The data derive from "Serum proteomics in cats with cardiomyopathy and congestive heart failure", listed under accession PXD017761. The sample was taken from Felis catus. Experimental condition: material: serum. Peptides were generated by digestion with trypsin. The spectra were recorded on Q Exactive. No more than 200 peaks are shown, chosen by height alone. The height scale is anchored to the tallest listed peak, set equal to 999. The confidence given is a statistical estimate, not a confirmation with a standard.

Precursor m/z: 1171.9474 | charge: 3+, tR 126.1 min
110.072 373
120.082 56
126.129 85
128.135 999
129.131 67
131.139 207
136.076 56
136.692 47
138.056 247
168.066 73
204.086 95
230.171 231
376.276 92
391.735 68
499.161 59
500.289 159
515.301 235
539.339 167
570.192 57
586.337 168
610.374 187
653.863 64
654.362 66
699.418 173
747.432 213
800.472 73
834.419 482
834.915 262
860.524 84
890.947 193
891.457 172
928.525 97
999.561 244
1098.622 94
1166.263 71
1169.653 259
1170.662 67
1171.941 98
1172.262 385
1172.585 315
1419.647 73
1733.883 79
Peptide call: [+229.1629]-VADALTQAVAHMDDLPTAMSALSDLHAYK[+229.1629], probability 0.99
Modifications: a TMT 6/10/11-plex tag on the N-terminus and a TMT 6/10/11-plex tag on K29
Calculated mass: 3512.8049 Da
Cleavages seen: 16 of 28
Observed mass: 3512.820 Da
Assignments: y1 = 376.276, y2 = 539.339, y3 = 610.374, y4 = 747.432, y5 = 860.524, y14 = 1733.883, b3 = 515.301, b4 = 586.337, b5 = 699.418, b6 = 800.472, b7 = 928.525, b8 = 999.561, b9 = 1098.622, b10 = 1169.653, b11^2+ = 653.863, b14^2+ = 834.419, b15^2+ = 890.947, precursor-NH3^3+ = 1166.263, precursor^3+ = 1171.941, internal HMDD = 499.161, H immonium = 110.072, Y immonium = 136.076, tag ion = 230.171, reporter ion = 126.129, reporter ion = 128.135, reporter ion = 129.131, reporter ion = 131.139, b11^2+ isotope = 654.362, b14^2+ isotope = 834.915, b10 isotope = 1170.662